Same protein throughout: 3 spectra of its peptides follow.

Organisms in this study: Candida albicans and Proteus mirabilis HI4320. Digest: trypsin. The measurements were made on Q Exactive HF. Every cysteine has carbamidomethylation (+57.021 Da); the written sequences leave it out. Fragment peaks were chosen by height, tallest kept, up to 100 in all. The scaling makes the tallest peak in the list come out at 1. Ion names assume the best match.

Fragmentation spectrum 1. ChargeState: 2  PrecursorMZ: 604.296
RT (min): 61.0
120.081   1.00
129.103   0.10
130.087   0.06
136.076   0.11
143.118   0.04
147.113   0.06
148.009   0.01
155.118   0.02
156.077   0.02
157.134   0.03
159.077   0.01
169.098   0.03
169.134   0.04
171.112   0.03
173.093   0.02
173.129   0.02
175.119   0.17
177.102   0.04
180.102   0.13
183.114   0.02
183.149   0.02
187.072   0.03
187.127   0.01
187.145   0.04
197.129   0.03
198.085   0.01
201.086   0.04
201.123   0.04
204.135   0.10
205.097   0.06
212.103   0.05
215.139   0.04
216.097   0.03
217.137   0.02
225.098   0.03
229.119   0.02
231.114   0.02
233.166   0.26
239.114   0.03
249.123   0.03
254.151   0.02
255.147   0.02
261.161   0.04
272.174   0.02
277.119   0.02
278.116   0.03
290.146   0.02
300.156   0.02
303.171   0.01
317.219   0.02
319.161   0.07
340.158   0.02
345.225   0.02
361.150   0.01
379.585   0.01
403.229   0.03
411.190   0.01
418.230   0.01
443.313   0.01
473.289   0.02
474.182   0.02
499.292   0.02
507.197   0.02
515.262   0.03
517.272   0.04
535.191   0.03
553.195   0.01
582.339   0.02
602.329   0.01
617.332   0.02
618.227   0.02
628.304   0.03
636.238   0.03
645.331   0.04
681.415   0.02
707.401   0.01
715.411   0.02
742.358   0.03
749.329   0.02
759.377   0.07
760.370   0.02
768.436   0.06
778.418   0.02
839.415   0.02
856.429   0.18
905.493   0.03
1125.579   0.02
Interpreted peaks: 175.119 (y1+ +R); 290.146 (y2+ +D); 403.229 (y3+ +I); 517.272 (y4+ +N); 645.331 (y5+ +Q); 759.377 (y6+ +N); 856.429 (y7+ +P); 205.097 (b2+ +FG); 628.304 (y5-NH3+); 177.102 (a2+); 201.123 (internal ID-CO); 212.103 (internal PN); 229.119 (internal ID); 120.081 (F immonium)
Putative IDs:
- FGFPNQNIDR | 99%

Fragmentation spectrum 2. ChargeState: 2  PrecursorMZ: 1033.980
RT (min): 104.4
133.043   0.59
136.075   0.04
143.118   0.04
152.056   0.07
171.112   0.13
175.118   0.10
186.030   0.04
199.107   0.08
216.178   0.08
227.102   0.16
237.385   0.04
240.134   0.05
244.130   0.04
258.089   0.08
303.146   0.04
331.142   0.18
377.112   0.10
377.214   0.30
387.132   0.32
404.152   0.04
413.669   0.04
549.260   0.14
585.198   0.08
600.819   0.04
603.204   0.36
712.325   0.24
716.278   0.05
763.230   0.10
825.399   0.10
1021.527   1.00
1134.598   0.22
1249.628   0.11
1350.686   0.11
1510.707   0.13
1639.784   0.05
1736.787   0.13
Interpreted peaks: 175.118 (y1+ +R); 377.214 (y3+ +TT); 549.260 (y5+ +GD); 712.325 (y6+ +Y); 825.399 (y7+ +I); 1021.527 (y9+ +PV); 1134.598 (y10+ +I); 1249.628 (y11+ +D); 1350.686 (y12+ +T); 1510.707 (y13+ +C); 1736.787 (y15+ +PE); 171.112 (b2+ +VA); 331.142 (b3+ +C); 143.118 (a2+); 303.146 (a3+); 199.107 (internal PE-CO); 227.102 (internal PE); 258.089 (internal CP); 377.112 (internal CTD); 387.132 (internal CPE); 603.204 (internal PECTD); 133.043 (C(cam) immonium); 136.075 (Y immonium)
Putative IDs:
- VACPECTDIPVIYGDTTR | 99%

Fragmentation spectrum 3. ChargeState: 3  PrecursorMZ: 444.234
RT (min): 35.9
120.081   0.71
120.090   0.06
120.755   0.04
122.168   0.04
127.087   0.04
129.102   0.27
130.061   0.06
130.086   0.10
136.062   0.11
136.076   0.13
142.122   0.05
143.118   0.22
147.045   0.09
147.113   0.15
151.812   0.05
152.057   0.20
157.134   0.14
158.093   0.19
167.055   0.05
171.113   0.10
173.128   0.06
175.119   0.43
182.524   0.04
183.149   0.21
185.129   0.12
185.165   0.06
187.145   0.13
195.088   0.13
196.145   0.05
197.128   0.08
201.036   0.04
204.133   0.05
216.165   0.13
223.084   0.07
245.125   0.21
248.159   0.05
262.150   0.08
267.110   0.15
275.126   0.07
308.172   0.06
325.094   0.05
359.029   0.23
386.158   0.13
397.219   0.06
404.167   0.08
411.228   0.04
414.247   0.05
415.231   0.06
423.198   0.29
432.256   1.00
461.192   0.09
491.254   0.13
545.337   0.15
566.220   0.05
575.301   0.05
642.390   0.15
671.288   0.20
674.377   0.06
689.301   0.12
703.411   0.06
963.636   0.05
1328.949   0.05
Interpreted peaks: 175.119 (y1+ +R); 262.150 (y2+ +S); 432.256 (y4+ +GI); 545.337 (y5+ +I); 642.390 (y6+ +P); 267.110 (b2+ +EH); 404.167 (b3+ +H); 461.192 (b4+ +G); 689.301 (b6+ +ID); 158.093 (y1-NH3+); 245.125 (y2-NH3+); 414.247 (y4-H2O+); 415.231 (y4-NH3+); 386.158 (b3-H2O+); 671.288 (b6-H2O+); 308.172 (internal HGI); 423.198 (internal HGID)
Putative IDs:
- EHHGIDPIGISR | 99%

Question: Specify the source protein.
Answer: Penicillin-binding protein 1A (mrcA, B4F031, Proteus mirabilis).

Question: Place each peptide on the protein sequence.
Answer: EHHGIDPIGISR (92-103), FGFPNQNIDR (549-558), VACPECTDIPVIYGDTTR (611-628).

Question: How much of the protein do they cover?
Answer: 40/844 residues (5%).